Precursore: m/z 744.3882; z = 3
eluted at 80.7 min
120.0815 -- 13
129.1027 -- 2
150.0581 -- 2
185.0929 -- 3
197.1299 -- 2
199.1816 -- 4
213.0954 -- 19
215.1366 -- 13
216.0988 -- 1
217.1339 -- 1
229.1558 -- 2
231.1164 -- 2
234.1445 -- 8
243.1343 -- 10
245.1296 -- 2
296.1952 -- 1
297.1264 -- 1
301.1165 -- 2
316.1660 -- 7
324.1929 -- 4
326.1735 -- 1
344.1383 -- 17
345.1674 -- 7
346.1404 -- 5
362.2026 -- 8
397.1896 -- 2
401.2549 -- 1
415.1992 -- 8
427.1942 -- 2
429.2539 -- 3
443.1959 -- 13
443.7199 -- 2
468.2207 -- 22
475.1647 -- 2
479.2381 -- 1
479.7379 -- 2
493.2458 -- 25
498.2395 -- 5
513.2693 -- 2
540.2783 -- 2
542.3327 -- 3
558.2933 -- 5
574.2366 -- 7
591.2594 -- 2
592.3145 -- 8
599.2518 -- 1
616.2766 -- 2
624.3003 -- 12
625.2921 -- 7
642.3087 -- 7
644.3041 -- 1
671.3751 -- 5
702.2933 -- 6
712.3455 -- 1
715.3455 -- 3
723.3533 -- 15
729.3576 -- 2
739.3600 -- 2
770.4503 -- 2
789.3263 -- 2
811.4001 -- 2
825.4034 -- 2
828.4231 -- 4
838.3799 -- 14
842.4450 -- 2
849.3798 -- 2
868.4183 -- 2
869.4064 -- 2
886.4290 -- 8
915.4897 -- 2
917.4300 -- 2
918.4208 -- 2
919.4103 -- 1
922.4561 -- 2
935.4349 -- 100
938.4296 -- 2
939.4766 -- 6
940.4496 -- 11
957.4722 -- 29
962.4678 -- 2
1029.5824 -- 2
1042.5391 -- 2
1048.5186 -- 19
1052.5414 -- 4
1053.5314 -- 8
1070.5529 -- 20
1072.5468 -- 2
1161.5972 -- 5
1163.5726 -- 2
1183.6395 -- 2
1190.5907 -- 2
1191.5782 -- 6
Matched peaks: y8 = 935.4349, b9 = 957.4722, y4 = 493.2458, y8^2 = 468.2207, b10 = 1070.5529, y9 = 1048.5186, y6 = 723.3533, y7 = 838.3799, internal-PDMV = 443.1959, a2 = 215.1366, imm(F) = 120.0815, b6-H2O = 624.3003, b9-NH3 = 940.4496, b2 = 243.1343, b10-NH3 = 1053.5314, y5 = 592.3145, y3 = 362.2026, b8 = 886.4290, y2 = 234.1445, internal-PDMVM = 574.2366, b6 = 642.3087, b6-NH3 = 625.2921, internal-PFA = 316.1660, internal-PDMVMQ = 702.2933, y10 = 1161.5972, b3-H2O = 324.1929, b10-H2O = 1052.5414, internal-PFALL = 542.3327, b11 = 1183.6395, b8-H2O = 868.4183, y8-NH3 = 918.4208, internal-MV = 231.1164, b5 = 513.2693, y1-H2O = 129.1027, y8-H2O = 917.4300, internal-PF = 245.1296, internal-GNE = 301.1165, b7 = 739.3600, b8-NH3 = 869.4064, y19-H2O^2 = 1042.5391, internal-QS = 216.0988, internal-LPD = 326.1735, internal-PF-CO = 217.1339
Call: ELVGNEPFALLLPDMVMQSK
Confidence in the match: almost certain, 99%
Calculated monoisotopic mass: 2230.1378 Da | Precursor error: +2.2 ppm | Share of listed intensity explained: 73% | Cleavages seen: 15 of 19 | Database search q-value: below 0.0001 | Protein match: UTP--glucose-1-phosphate uridylyltransferase (galU, Q57A12) | Protein positions: 123-142 | Organism: Brucella abortus | Order not shown by the fragments: E1-L2, V3-N5, S19-K20

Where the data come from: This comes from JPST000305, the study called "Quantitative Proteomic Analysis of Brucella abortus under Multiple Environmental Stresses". The sample was prepared from Brucella abortus. Experimental condition: strain: 104-M; material: cells. The protease used was trypsin. These spectra were measured on Q Exactive.